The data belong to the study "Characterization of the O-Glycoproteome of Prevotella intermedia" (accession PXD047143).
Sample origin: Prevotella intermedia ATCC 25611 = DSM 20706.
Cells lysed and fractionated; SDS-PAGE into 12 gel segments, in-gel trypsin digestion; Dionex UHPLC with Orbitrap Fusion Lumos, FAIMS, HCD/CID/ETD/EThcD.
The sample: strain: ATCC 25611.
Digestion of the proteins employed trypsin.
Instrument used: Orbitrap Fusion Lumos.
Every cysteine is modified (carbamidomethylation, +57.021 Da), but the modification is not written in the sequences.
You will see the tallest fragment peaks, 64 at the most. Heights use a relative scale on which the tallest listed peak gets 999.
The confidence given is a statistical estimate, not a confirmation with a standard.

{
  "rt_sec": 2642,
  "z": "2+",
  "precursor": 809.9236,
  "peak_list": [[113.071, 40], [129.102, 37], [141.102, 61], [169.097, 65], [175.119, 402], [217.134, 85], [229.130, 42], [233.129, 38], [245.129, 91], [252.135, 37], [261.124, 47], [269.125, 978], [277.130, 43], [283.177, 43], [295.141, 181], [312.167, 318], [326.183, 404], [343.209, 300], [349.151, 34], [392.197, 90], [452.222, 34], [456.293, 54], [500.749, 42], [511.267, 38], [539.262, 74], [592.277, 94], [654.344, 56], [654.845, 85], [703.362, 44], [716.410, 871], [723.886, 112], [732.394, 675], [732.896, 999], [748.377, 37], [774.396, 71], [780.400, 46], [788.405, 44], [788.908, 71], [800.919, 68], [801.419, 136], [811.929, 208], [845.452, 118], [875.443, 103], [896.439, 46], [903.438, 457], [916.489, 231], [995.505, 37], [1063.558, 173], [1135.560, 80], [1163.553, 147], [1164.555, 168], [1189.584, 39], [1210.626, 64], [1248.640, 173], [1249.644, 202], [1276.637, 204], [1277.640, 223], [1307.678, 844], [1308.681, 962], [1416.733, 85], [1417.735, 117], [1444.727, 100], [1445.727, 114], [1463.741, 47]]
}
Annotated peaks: 141.102 = internal PA-CO; 169.097 = internal PA; 175.119 = y1; 217.134 = internal PF-CO; 229.130 = y2-NH3; 233.129 = internal PY-CO; 245.129 = internal PF; 261.124 = internal PY; 295.141 = b2-NH3; 312.167 = b2; 326.183 = y3-NH3; 343.209 = y3; 392.197 = b3-NH3; 452.222 = b7^2; 456.293 = y4; 500.749 = b8^2; 539.262 = b4-NH3; 592.277 = internal PFFAE; 654.344 = y11^2; 654.845 = y11^2 M+1; 703.362 = b5; 716.410 = y6; 723.886 = y12-NH3^2; 732.394 = y12^2; 732.896 = y12^2 M+1; 774.396 = b6; 800.919 = p-H2O^2; 845.452 = y7; 875.443 = a7; 903.438 = b7; 916.489 = y8; 1063.558 = y9; 1135.560 = a9; 1163.553 = b9; 1164.555 = b9 M+1; 1210.626 = y10; 1248.640 = a10; 1249.644 = a10 M+1; 1276.637 = b10; 1277.640 = b10 M+1; 1307.678 = y11; 1308.681 = y11 M+1; 1416.733 = a12; 1417.735 = a12 M+1; 1444.727 = b12; 1445.727 = b12 M+1
Suggested sequence: [Delta:H(2)C(2)]-ERPFFAEPYIPAR 0.50 / other 0.50
Precursor neutral mass: 1617.833 Da